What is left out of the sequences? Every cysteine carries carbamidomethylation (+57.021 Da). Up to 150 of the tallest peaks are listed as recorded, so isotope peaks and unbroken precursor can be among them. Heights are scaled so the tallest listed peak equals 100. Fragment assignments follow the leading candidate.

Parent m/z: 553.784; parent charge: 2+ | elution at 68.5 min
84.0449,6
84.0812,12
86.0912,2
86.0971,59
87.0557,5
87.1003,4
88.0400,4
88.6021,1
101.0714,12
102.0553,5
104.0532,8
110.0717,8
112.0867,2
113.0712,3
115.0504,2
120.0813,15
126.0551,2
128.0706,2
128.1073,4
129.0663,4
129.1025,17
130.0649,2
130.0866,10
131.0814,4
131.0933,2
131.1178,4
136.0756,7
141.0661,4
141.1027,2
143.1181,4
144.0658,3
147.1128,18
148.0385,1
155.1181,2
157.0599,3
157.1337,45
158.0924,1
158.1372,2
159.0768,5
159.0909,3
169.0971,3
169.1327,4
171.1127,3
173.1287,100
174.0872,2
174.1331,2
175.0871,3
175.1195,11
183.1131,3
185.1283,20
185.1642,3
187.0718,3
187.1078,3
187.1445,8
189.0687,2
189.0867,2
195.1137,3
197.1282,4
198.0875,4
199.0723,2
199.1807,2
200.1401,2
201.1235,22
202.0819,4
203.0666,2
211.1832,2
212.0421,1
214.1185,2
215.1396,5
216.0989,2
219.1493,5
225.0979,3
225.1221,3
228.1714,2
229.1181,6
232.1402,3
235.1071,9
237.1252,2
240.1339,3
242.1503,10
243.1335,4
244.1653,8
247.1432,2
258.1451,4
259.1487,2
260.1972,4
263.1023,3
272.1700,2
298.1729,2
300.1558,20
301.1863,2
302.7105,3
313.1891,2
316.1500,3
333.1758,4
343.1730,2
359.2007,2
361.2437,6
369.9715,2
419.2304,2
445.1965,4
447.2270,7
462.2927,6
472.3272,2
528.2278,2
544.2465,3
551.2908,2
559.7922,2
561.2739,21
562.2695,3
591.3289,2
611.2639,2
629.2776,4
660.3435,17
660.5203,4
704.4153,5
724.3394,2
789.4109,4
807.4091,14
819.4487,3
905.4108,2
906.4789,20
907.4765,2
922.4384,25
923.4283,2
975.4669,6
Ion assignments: 175.1195 y1 +R, 232.1402 y2 +G, 561.2739 y5 +NSQ, 807.4091 y7 +FV, 922.4384 y8 +D, 185.1283 b2 +AL, 300.1558 b3 +D, 447.2270 b4 +F, 660.3435 b6 +VN, 158.0924 y1-NH3, 343.1730 y3-NH3, 544.2465 y5-NH3, 905.4108 y8-NH3, 157.1337 a2, 419.2304 a4, 84.0449 imm Q-NH3, 86.0971 imm L/I, 87.0557 imm N, 88.0400 imm D, 101.0714 imm Q, 112.0867 imm R-NH3, 120.0813 imm F, 87.1003 imm L/I iso1, 158.1372 a2 iso1
Proposed sequence: ALDFVNSQGR (99%)
PTMs: none
Chemical formula: C47H75N15O16
Intensity explained: 37%
Species: Caenorhabditis elegans
Precursor neutral mass: 1105.553 Da
Probable second peptide in the scan: TVSDLETTIK (2+, m/z 553.80): 147.1128 y1, 201.1235 b2, 260.1972 y2, 361.2437 y3, 462.2927 y4, 704.4153 y6, 819.4487 y7, 906.4789 y8

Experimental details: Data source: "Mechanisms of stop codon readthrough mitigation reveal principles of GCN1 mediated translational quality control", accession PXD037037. Species in the dataset: Caenorhabditis elegans and Homo sapiens. Peptides were generated by digestion with trypsin. The instrument in this experiment was Q Exactive HF; ions were fragmented by HCD.